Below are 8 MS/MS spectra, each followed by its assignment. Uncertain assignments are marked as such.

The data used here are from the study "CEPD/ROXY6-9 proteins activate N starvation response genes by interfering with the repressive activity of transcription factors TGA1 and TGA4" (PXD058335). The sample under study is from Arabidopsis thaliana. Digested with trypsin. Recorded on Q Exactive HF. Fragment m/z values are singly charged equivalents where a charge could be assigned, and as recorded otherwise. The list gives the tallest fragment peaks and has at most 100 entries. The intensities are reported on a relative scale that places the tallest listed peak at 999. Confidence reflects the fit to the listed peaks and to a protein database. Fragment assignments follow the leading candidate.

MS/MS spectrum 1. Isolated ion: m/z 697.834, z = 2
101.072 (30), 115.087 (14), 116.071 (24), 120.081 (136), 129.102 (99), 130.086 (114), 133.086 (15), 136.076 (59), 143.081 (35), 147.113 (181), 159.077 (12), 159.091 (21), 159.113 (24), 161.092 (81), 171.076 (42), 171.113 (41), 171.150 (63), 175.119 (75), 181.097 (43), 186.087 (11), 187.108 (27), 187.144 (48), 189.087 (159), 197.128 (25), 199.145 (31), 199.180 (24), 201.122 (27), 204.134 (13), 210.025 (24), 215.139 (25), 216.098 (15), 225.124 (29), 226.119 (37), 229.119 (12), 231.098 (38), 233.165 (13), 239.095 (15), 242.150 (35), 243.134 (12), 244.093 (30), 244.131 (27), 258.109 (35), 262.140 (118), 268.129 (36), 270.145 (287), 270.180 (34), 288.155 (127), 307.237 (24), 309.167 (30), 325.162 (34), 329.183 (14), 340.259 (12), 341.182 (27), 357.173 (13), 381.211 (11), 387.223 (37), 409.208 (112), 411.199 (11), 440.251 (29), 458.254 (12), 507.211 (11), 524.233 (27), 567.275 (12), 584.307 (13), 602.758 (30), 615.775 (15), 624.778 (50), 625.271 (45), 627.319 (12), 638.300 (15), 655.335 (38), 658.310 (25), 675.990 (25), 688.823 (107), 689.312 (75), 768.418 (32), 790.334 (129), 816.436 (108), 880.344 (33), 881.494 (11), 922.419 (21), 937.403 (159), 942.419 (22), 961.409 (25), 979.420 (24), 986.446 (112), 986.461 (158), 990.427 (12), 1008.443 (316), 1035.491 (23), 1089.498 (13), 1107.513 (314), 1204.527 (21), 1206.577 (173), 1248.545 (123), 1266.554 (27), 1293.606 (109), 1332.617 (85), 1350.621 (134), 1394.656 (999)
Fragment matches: y1 147.113; y2 262.140; y3 409.208; y6 790.334; y7 937.403; y8 1008.443; y9 1107.513; y10 1206.577; y11 1293.606; b2 189.087; b3 288.155; b4 387.223; b5 458.254; b9 986.461; b11 1248.545; y1-H2O 129.102; y1-NH3 130.086; y2-H2O 244.131; y8-H2O 990.427; y9-H2O 1089.498; y11-H2O++ 638.300; b2-H2O 171.076; b3-H2O 270.145; b5-H2O 440.251; a2 161.092; prec-H2O++ 688.823; prec-NH3++ 689.312; prec 1394.656; int(SV-CO) 159.113; int(VA) 171.113; int(VV-CO) 171.150; int(SV) 187.108; int(VV) 199.145; int(VVA) 270.180; imm(F) 120.081
Call: TSVVAFPFDFDK and a sodium ion in place of a proton (+21.982 Da), position not fixed by the fragments - very likely, 90%

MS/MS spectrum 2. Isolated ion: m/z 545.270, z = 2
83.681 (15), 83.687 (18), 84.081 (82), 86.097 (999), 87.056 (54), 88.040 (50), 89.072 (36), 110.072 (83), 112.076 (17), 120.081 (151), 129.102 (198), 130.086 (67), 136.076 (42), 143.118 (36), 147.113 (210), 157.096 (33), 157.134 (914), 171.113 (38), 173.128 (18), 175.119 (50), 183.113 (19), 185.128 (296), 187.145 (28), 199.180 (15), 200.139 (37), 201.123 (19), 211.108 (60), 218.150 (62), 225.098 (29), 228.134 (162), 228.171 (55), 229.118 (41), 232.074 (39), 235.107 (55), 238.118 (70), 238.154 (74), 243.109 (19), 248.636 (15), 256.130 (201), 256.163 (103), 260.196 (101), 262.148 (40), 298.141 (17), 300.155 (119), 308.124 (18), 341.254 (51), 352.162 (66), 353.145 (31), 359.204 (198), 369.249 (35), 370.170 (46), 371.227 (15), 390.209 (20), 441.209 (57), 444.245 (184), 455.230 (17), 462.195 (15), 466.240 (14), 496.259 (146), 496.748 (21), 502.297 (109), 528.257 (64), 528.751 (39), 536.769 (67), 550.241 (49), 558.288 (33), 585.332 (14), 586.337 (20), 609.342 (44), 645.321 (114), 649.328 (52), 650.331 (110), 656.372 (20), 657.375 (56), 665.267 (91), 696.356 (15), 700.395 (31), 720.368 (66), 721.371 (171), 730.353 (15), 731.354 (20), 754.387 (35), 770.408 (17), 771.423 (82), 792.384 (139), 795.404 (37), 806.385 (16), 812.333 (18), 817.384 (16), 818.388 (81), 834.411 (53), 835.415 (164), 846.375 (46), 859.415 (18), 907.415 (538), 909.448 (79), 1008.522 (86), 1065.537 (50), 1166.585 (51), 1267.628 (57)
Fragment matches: y1 147.113; y2 260.196; y4 502.297; y5 649.328; y6 720.368; y7 834.411; b2 256.130; b3 370.170; b4 441.209; y1-H2O 129.102; y1-NH3 130.086; y3-NH3 371.227; y5-CH4SO 585.332; y6-CH4SO 656.372; y7-NH3 817.384; b2-H2O 238.118; b3-H2O 352.162; b3-NH3 353.145; b7-H2O 812.333; a2 228.134; imm(K-NH3) 84.081; imm(L/I) 86.097; imm(N) 87.056
Call: [+27.9949]-NLNAM[+15.9949]NQLK - very likely, 85%; alternatively another sequence or form - long shot, 15%

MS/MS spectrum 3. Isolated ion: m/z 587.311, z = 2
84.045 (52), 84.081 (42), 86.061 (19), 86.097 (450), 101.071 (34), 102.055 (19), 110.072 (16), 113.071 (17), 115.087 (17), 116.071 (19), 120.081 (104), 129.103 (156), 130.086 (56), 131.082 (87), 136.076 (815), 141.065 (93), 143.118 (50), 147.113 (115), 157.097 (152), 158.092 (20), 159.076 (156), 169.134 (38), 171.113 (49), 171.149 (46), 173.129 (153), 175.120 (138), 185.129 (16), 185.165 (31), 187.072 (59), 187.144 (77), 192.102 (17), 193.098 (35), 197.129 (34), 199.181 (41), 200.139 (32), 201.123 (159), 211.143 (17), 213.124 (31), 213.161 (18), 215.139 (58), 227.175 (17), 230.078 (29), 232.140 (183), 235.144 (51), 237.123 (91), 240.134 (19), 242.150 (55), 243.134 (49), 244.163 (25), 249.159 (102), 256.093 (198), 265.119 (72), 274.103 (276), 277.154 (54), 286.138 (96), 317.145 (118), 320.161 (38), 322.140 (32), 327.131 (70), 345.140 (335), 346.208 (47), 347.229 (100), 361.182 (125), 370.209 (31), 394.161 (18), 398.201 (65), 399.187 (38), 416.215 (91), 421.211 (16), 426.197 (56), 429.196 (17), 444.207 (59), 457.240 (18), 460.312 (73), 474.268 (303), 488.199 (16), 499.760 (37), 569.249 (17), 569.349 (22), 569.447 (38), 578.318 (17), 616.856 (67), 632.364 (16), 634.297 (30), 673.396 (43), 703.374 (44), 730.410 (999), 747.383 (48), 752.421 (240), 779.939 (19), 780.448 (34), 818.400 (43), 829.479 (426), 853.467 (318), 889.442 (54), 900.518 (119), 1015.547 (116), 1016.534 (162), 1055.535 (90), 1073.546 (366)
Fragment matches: y1 175.120; y2 232.140; y3 361.182; y4 474.268; y6 730.410; y7 829.479; y8 900.518; y9 1015.547; b2 159.076; b3 274.103; b4 345.140; b5 444.207; y1-NH3 158.092; y4-NH3 457.240; y9-NH3++ 499.760; b2-H2O 141.065; b3-H2O 256.093; b4-H2O 327.131; b5-H2O 426.197; a2 131.082; a4 317.145; a5 416.215; int(AV-CO) 143.118; int(AV) 171.113; int(DA) 187.072; int(IL-CO) 199.181; int(VE[+14.0157]-CO) 215.139; int(IL) 227.175; int(VE[+14.0157]) 243.134; int(DAV) 286.138; int(DAVE[+14.0157]) 429.196; imm(E-H2O) 84.045; imm(L/I) 86.097; imm(E) 102.055
Call: GTDAVE[+14.0157]ILEGR - very likely, 90%

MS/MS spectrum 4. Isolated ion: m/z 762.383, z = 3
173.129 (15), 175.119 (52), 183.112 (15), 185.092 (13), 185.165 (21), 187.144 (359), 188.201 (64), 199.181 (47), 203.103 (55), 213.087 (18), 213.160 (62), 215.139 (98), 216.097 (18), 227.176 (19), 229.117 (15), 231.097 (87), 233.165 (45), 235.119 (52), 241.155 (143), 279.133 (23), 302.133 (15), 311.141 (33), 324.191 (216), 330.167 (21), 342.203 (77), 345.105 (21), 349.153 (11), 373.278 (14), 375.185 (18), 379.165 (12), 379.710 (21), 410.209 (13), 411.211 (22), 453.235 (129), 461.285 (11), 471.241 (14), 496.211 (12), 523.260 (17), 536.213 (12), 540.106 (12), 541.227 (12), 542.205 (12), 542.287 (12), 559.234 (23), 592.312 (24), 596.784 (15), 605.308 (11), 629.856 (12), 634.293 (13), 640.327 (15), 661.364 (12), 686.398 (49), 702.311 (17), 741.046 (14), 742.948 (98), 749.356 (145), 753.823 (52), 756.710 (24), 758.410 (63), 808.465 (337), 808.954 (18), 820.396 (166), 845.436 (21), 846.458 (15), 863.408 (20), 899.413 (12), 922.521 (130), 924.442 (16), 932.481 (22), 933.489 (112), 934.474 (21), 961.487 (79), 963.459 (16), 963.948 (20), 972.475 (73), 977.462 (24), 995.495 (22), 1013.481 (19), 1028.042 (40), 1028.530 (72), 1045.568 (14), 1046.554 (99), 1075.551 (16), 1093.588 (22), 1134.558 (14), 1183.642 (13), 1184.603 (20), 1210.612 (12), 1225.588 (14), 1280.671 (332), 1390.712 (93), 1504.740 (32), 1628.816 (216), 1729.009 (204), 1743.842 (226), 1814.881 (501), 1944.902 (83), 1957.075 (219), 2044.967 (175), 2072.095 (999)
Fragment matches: y1 175.119; y4 523.260; y6 749.356; y6++ 375.185; y7 820.396; y8 933.489; y9 1046.554; y10 1183.642; y10++ 592.312; y11 1280.671; y14 1628.816; y15 1743.842; y16 1814.881; y17++ 972.475; y18 2044.967; b2 241.155; b3 342.203; b4 471.241; b5 542.287; y5-H2O 634.293; y12-H2O 1390.712; y15-H2O++ 863.408; y17-H2O++ 963.459; y17-NH3++ 963.948; b3-H2O 324.191; b4-H2O 453.235; a2 213.160; prec-NH3+++ 756.710; int(LI-CO) 199.181; int(TE-CO) 203.103; int(TE-H2O) 213.087; int(LI) 227.176; int(TE) 231.097; int(PH) 235.119; int(TEA) 302.133; int(VTE) 330.167; int(GYQ) 349.153; int(PHLI) 461.285
Call: [+27.9949]-LVTEADGYQPHLIAPEQGYR - very likely, 85%; alternatively another sequence or form - long shot, 15%

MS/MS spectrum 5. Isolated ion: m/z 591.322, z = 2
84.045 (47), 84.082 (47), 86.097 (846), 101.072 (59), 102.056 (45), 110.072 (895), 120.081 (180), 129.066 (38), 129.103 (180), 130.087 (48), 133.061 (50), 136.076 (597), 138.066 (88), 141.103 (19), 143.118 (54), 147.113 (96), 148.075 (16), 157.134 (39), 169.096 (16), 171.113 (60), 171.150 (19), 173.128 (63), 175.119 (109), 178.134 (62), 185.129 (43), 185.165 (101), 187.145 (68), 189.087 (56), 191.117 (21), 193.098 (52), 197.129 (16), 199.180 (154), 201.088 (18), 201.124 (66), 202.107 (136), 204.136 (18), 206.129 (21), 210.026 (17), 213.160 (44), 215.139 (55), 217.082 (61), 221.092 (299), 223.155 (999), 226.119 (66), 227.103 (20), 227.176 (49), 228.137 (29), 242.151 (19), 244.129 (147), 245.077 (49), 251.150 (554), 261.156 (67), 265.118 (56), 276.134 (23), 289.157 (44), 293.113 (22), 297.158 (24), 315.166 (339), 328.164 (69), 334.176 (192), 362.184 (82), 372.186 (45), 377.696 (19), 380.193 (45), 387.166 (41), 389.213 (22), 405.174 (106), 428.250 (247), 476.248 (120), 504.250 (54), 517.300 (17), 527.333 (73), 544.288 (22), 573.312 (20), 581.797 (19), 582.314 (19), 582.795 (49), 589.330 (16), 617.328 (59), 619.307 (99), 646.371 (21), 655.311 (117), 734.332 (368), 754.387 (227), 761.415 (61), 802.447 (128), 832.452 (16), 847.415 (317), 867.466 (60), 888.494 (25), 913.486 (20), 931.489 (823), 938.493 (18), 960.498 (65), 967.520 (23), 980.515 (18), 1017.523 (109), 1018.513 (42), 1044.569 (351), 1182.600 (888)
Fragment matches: y1 147.113; y2 244.129; y3 315.166; y4 428.250; y7 802.447; y8 931.489; y9 1044.569; b2 251.150; b3 380.193; b5++ 328.164; b6 754.387; b6++ 377.696; b7 867.466; y1-H2O 129.103; y1-NH3 130.087; y2-H2O 226.119; y2-NH3 227.103; y3-H2O 297.158; y8-H2O 913.486; b3-H2O 362.184; b9-H2O 1017.523; a2 223.155; prec-H2O++ 582.314; int(LA-CO) 157.134; int(LA) 185.129; int(VL-CO) 185.165; int(VL) 213.160; int(FQ) 276.134; int(EFQ-H2O) 387.166; int(EFQ) 405.174; imm(E-H2O) 84.045; imm(K-NH3) 84.082; imm(L/I) 86.097; imm(Q) 101.072; imm(E) 102.056; imm(H) 110.072; imm(F) 120.081
Call: HIEFQVLAD[-18.0106]K - very likely, 90%

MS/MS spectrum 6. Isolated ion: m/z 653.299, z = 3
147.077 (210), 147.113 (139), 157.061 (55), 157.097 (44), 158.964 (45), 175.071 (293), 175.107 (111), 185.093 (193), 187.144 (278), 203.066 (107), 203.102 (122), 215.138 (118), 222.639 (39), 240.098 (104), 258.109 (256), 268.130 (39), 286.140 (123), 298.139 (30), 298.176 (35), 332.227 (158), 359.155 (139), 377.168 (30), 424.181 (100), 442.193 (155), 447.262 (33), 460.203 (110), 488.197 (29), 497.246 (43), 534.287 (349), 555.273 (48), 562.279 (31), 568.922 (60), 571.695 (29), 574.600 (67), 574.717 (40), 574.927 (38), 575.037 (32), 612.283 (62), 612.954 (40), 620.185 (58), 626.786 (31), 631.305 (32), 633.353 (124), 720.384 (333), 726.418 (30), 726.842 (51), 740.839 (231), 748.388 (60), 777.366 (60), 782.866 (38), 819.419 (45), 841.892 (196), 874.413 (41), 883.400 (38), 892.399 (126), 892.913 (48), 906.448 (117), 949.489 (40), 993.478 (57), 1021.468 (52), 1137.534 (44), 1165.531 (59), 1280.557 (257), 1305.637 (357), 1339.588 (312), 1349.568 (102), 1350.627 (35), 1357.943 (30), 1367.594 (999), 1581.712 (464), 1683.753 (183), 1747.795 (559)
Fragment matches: y1 147.113; y3 332.227; y4 447.262; y5 534.287; y6 633.353; y7 720.384; y9 906.448; y10 993.478; y10++ 497.246; y12 1165.531; y13 1280.557; y14 1367.594; y15++ 740.839; y16 1581.712; y17++ 841.892; y18++ 892.399; b2 175.071; b4 377.168; y14-H2O 1349.568; y16-NH3++ 782.866; y18-H2O++ 883.400; b2-H2O 157.061; b3-H2O 258.109; b4-H2O 359.155; b5-H2O 460.203; a2 147.077; int(TT-CO) 175.107; int(TT-H2O) 185.093; int(TI-CO) 187.144; int(SD) 203.066; int(TT) 203.102; int(TI) 215.138
Call: SSTTTISDGS[+27.9949]SDASVSDGKK - toss-up, 45%; alternatively SSTTTIS[+27.9949]DGSSDASVSDGKK - long shot, 30%; alternatively SSTTT[+27.9949]ISDGSSDASVSDGKK - long shot, 5%; alternatively another sequence or form - long shot, 20%
The peaks do not settle the modification site.

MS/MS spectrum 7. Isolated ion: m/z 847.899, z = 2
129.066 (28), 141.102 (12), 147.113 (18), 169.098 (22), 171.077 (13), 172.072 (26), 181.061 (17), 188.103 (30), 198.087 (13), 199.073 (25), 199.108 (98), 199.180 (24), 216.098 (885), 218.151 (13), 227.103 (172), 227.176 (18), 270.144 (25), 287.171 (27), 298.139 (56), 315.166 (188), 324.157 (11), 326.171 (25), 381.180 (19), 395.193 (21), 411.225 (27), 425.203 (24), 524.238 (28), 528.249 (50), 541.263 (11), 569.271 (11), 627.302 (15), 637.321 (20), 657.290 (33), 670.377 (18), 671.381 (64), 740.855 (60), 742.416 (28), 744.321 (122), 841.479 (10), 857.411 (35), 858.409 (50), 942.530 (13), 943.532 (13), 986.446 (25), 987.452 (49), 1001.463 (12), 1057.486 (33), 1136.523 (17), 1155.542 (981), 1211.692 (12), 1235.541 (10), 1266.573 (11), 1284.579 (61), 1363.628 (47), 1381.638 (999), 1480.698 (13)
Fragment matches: y1 147.113; y2 218.151; y3 381.180; y4 528.249; y5 657.290; y6 744.321; y7 857.411; y8 986.446; y9 1057.486; b2 216.098; b3 315.166; b5 541.263; y10-H2O 1136.523; b2-H2O 198.087; b2-NH3 199.073; b3-NH3 298.139; b4-NH3 395.193; b5-NH3 524.238; a2 188.103; a3 287.171; int(PEP) 324.157; int(VPE) 326.171; int(PAEL) 411.225; int(PAELSE) 627.302; int(PEPAEL) 637.321
Call: TNVPEPAELSEFM[+31.9898]AK - very likely, 90%

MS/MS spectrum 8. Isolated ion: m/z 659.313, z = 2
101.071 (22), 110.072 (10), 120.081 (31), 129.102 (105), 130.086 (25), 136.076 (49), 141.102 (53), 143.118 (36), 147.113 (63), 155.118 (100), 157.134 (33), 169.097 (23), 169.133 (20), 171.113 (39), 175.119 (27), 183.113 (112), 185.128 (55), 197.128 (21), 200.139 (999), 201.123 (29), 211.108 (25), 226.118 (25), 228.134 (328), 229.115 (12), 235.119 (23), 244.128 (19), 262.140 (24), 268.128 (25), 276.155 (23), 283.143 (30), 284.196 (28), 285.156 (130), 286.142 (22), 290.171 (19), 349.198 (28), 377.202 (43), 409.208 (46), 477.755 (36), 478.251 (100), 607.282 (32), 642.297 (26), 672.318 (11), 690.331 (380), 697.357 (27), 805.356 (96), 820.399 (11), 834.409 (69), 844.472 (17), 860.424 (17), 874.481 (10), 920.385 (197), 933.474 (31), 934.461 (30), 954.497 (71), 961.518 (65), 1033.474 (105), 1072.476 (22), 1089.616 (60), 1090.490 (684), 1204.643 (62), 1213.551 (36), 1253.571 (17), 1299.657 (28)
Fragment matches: y1 147.113; y2 290.171; y3 377.202; y4 478.251; y6 690.331; y7 805.356; y8 920.385; y9 1033.474; y10 1090.490; b2 228.134; b3 285.156; y1-H2O 129.102; y1-NH3 130.086; y6-H2O 672.318; y10-H2O 1072.476; b2-NH3 211.108; b3-NH3 268.128; a2 200.139; int(IG-CO) 143.118; int(IG) 171.113; int(IGL) 284.196; int(GLD) 286.142
Call: NIGLDDPDTSE[+14.0157]K - very likely, 90%